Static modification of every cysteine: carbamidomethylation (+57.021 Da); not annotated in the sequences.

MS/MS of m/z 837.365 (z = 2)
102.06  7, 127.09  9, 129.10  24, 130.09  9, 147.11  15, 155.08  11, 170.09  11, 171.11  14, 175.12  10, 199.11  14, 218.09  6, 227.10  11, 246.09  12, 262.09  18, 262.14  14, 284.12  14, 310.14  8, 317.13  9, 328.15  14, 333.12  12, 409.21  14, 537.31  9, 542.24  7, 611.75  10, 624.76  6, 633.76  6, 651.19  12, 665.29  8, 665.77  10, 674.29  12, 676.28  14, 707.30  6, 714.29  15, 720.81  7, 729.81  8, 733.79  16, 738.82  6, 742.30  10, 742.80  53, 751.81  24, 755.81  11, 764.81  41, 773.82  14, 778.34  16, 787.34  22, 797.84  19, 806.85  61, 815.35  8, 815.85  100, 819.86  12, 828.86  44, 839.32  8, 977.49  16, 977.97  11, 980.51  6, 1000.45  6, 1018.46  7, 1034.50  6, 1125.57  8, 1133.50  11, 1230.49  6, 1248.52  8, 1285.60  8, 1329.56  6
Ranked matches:
1. TPEVDDEALEKFDK with a calcium ion in place of two protons (+37.947 Da) (unlocalised): strong, 90%
Protein match: Beta-lactoglobulin (LGB, P02754)
Location: 141-154
Species: Bos taurus
Annotation:
102.06  7 <imm E>, 127.09  9 <?>, 129.10  24 <y1-H2O>, 130.09  9 <y1-NH3>, 147.11  15 <y1>, 155.08  11 <?>, 170.09  11 <?>, 171.11  14 <a2>, 175.12  10 <?>, 199.11  14 <b2>, 218.09  6 <?>, 227.10  11 <?>, 246.09  12 <?>, 262.09  18 <?>, 262.14  14 <y2>, 284.12  14 <?>, 310.14  8 <b3-H2O>, 317.13  9 <?>, 328.15  14 <b3>, 333.12  12 <?>, 409.21  14 <y3>, 537.31  9 <y4>, 542.24  7 <b5>, 611.75  10 <?>, 624.76  6 <?>, 633.76  6 <?>, 651.19  12 <?>, 665.29  8 <?>, 665.77  10 <?>, 674.29  12 <?>, 676.28  14 <?>, 707.30  6 <?>, 714.29  15 <?>, 720.81  7 <?>, 729.81  8 <?>, 733.79  16 <?>, 738.82  6 <?>, 742.30  10 <?>, 742.80  53 <?>, 751.81  24 <?>, 755.81  11 <?>, 764.81  41 <?>, 773.82  14 <?>, 778.34  16 <?>, 787.34  22 <?>, 797.84  19 <?>, 806.85  61 <?>, 815.35  8 <?>, 815.85  100 <?>, 819.86  12 <?>, 828.86  44 <prec-NH3++>, 839.32  8 <?>, 977.49  16 <?>, 977.97  11 <?>, 980.51  6 <?>, 1000.45  6 <?>, 1018.46  7 <?>, 1034.50  6 <?>, 1125.57  8 <?>, 1133.50  11 <?>, 1230.49  6 <y10-NH3>, 1248.52  8 <?>, 1285.60  8 <?>, 1329.56  6 <y11-NH3>

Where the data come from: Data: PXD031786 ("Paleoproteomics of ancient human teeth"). The sample material stems from Homo sapiens. The proteins underwent trypsin digestion. MS used: Orbitrap Exploris 480.